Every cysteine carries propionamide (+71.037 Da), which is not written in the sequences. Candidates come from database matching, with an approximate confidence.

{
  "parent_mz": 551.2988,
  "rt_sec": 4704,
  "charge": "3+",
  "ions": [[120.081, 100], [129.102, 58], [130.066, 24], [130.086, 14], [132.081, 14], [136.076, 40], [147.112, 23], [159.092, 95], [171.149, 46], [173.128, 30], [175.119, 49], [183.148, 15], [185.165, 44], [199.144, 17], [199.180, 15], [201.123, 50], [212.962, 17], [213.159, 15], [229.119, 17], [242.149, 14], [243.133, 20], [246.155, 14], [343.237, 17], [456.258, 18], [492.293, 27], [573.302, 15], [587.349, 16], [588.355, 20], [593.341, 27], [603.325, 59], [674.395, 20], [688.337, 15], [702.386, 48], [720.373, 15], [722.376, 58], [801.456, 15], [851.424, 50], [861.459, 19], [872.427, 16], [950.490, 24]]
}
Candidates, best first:
* RGELFVVEETGLFR - almost certain
Modified residues: none
Calculated mass: 1650.8730 Da
Precursor mass error: +1.0 ppm
Share of listed intensity explained: 41%
Organism: Bos taurus
Neutral mass: 1650.875 Da
Residues the ladder does not order: R1-L4, G11-F13
Peak identities: 120.08 = imm(F), 175.12 = y1, 456.26 = b4, 492.29 = y4, 593.34 = y5, 603.33 = b5, 674.40 = a6, 702.39 = b6, 722.38 = y6, 801.46 = b7, 851.42 = y7, 950.49 = y8

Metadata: Biological source: Bos taurus. Sample details: strain: German Holstein; material: kidney cortex and medulla; medium: total mixed ration, 15% crude protein. Proteins were cut into peptides with trypsin. Note that the instrument was Q Exactive HF.